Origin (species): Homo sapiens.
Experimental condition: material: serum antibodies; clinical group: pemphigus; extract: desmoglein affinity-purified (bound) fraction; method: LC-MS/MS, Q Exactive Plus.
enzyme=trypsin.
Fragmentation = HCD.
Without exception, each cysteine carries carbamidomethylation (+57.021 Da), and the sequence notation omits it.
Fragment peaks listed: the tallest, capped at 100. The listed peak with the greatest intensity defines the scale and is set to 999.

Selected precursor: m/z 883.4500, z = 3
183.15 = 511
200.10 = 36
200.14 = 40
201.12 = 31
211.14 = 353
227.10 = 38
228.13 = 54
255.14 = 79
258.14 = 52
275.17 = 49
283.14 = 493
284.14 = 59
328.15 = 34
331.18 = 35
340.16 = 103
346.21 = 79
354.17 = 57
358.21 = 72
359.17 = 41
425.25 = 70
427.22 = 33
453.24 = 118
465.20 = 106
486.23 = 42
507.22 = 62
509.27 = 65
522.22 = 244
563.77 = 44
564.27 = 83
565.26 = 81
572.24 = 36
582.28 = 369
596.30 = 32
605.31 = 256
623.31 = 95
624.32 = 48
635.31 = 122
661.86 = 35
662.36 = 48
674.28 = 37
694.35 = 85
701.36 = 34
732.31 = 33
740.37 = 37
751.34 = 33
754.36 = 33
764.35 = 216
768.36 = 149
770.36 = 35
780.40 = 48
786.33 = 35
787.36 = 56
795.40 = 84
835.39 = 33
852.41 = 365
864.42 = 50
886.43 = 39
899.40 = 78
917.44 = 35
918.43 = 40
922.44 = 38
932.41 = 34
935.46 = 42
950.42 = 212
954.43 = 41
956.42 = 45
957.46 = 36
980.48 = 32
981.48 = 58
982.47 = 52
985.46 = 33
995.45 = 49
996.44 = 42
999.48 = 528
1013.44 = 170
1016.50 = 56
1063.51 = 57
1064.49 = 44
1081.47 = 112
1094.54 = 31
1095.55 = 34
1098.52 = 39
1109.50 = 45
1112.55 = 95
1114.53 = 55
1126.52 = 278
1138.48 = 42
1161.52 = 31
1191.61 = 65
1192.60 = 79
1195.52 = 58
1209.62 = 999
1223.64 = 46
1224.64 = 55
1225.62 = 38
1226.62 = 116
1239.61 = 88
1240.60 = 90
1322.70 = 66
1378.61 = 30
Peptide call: QAPGQGLEWMGGIIPIFGTANYAQK via the M+1 peak
Reliability: probable
Modified residues: none
Calculated monoisotopic mass: 2646.3264 Da
Bonds covered: 13 of 24
Interpreted peaks:
- int(IP-CO), 183.15
- b(2), 200.10
- int(IP), 211.14
- int(GGI), 228.13
- y(4)(2+), 255.14
- y(2)-NH3, 258.14
- y(2), 275.17
- int(PGQ), 283.14
- int(PGQG), 340.16
- y(3), 346.21
- b(4), 354.17
- int(PIF), 358.21
- int(MGGI), 359.17
- int(PGQGL), 453.24
- b(5)-NH3, 465.20
- int(GLEW), 486.23
- y(4), 509.27
- b(6)-NH3, 522.22
- int(PGQGLE), 582.28
- y(11)-H2O(2+), 596.30
- y(11)(2+), 605.31
- y(5), 623.31
- b(7)-NH3, 635.31
- y(12)(2+), 661.86
- y(12)(2+) M+1, 662.36
- y(6), 694.35
- b(8)-NH3, 764.35
- y(7), 795.40
- y(8)-NH3, 835.39
- y(8), 852.41
- b(9)-NH3, 950.42
- y(9)-H2O, 981.48
- y(9)-NH3, 982.47
- y(9), 999.48
- b(10)-NH3, 1081.47
- y(10)-H2O, 1094.54
- y(10)-NH3, 1095.55
- y(10), 1112.55
- b(11)-NH3, 1138.48
- y(11)-H2O, 1191.61
- y(11)-NH3, 1192.60
- b(12)-NH3, 1195.52
- y(11), 1209.62
- y(12), 1322.70